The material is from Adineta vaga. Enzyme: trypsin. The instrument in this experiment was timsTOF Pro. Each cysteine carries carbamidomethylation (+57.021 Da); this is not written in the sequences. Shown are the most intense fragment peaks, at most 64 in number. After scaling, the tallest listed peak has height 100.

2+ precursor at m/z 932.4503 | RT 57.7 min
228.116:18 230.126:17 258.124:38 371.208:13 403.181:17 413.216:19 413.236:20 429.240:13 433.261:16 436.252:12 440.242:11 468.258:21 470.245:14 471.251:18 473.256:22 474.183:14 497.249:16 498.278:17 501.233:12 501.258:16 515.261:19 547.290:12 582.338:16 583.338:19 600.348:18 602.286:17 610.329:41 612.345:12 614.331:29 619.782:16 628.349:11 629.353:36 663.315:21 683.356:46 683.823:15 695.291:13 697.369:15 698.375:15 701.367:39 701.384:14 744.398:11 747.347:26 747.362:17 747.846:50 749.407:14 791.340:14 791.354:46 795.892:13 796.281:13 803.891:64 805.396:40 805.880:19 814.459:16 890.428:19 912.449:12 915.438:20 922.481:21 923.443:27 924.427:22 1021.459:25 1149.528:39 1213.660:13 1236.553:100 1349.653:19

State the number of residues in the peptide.
The peptide has 17 residues.

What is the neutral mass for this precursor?
1862.886 Da, from (m/z − 1.00728) × 2.

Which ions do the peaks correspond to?
y4: 547.290
y6 +ED: 791.354
y7 +V: 890.428
y8 +M: 1021.459
y10 +GA: 1149.528
y11 +S: 1236.553
y12 +I: 1349.653
y14²⁺ +GS: 747.347
y15²⁺ +I: 803.891
b2 +WA: 258.124
b3 +I: 371.208
b5 +GS: 515.261
b6 +I: 628.349
b5-H2O: 497.249
b6-H2O: 610.329
b7-H2O: 697.369
a2: 230.126
a6: 600.348
p-H2O²⁺: 923.443

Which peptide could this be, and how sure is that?
WAIGSISGAMVEDDEKR
Match probability: 99%

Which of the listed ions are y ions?
y4, y6, y7, y8, y10, y11, y12, y14 and y15.

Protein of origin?
Importin N-terminal domain-containing protein (EDS130_LOCUS15797, A0A814I6W0, Adineta ricciae), residues 495 to 511; the same sequence is also encoded elsewhere (other genes: 12).

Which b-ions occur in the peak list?
b2, b3, b5 and b6.

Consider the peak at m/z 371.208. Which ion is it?
Identity of m/z 371.208: b3 - the first 3 residues (WAI), charge 1+.